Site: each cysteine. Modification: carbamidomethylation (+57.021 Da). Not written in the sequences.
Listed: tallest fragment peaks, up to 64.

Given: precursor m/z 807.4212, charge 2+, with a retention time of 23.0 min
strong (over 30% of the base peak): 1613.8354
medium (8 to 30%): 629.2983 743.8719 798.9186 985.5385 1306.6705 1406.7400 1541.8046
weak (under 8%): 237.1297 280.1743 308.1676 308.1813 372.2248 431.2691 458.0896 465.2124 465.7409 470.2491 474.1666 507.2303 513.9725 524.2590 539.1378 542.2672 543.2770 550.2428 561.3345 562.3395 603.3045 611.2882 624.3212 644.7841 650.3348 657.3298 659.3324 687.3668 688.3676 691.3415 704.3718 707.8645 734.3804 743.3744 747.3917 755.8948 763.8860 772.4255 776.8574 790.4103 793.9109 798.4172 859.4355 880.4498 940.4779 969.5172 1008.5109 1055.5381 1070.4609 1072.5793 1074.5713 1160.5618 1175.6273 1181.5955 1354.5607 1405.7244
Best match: AHVSFSPTLDQQRK
ID confidence: 99%
PTMs: none
Theoretical neutral mass: 1612.8322 Da
Error: -2.7 ppm
Intensity explained: 58%
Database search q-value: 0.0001
Neutral mass: 1612.828 Da
Order taken from the database: A1-H2, S4-F5, P7-L9, D10-Q11, Q12-R13
Peak identities:
- 280.17: a3
- 308.17: b3
- 431.27: y3
- 524.26: b5-18
- 542.27: b5
- 611.29: b6-18
- 629.30: b6
- 657.33: y5-17
- 734.38: b13^2
- 798.42: p-18^2
- 798.92: p-17^2
- 940.48: b9
- 985.54: y8
- 1055.54: y9-17
- 1072.58: y9
- 1306.67: y11
- 1405.72: y12
- 1613.84: p

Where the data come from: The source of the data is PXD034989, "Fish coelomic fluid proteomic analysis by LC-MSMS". The protease here was trypsin. Note that the instrument was timsTOF Pro.